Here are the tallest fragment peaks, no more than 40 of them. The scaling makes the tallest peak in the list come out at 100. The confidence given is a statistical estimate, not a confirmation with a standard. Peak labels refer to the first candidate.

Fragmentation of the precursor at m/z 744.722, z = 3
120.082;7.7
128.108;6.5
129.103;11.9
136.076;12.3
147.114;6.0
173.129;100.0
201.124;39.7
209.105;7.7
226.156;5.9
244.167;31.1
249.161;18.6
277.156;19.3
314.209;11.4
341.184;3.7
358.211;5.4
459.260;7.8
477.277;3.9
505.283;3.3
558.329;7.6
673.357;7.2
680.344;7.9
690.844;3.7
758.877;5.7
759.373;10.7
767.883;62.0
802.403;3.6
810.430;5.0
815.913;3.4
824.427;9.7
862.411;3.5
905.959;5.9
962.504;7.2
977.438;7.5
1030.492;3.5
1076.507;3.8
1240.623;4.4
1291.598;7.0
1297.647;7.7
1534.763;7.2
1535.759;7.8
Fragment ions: 147.11 = y1 | 209.11 = b2 | 129.10 = y1-H2O | 201.12 = y2-NH3 | 1534.76 = b14-CH4SO | 120.08 = immonium F | 136.08 = immonium Y | 1535.76 = b14-CH4SO M+1
Best hit: AHEAVKPYM[+15.9949]PTVEEVVAFAK - 0.60

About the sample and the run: Origin (species): Arabidopsis thaliana. Sample details: strain: Col-0; genotype: wild type; material: seedlings (cotyledons); treatment: lincomycin; time: 6 days after sowing; extract: soluble protein fraction. Digestion: trypsin. Instrument: Q Exactive.